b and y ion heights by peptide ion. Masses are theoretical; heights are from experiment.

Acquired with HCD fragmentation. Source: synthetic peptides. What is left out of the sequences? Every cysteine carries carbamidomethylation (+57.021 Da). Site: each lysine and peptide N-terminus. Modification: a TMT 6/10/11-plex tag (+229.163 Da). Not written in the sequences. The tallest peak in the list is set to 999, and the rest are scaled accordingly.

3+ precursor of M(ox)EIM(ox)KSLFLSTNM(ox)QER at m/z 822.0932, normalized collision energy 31
175.119 999 y1
304.162 77 y2
377.206 230 b1
432.220 115 y3
506.248 211 b2
562.316 173 b5^2
579.255 38 y4
605.832 269 b6^2
619.332 135 b3
662.374 480 b7^2
693.298 135 y5
735.909 519 b8^2
792.451 557 b9^2
794.346 96 y6
835.967 192 b10^2
849.956 96 y12^2
881.378 480 y7
886.491 77 b11^2
923.474 77 y13^2
943.512 154 b12^2
980.016 173 y14^2
994.462 346 y8
1044.537 250 y15^2
1081.059 173 b14^2
1141.531 442 y9
1145.580 154 b15^2
1254.615 173 y10
1341.647 173 y11

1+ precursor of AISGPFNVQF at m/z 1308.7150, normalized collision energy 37
294.145 20 y2
301.207 999 b1
414.291 699 b2
501.323 659 b3
558.345 629 b4
655.398 100 b5
802.466 290 b6
916.509 819 b7
1015.577 140 b8
1143.636 40 b9

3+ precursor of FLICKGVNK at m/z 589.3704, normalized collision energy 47
376.276 380 y1
377.239 999 b1
490.323 929 b2
502.337 10 y5^2
560.851 20 b5^2
582.352 40 y6^2
589.387 80 y3
603.407 230 b3
638.896 20 b7^2
646.409 290 y4
695.436 30 y8^2
763.437 60 b4
1163.697 20 y6

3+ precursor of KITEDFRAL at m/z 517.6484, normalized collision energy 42
132.102 80 y1
203.139 50 y2
294.218 150 b1^2
350.760 80 b2^2
359.240 40 y3
401.284 80 b3^2
465.805 110 b4^2
506.309 809 y4
523.318 999 b5^2
587.428 20 b1
596.853 90 b6^2
621.336 40 y5
750.378 20 y6
851.426 60 y7
964.510 40 y8

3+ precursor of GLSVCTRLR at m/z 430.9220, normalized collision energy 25
175.119 599 y1
273.180 160 y4^2
287.192 40 b1
288.203 160 y2
353.195 70 y5^2
400.276 180 b2
402.729 50 y6^2
446.245 60 y7^2
487.308 999 b3
502.281 609 b7^2
502.787 330 y8^2
558.823 470 b8^2
586.376 599 b4
705.382 70 y5
746.407 80 b5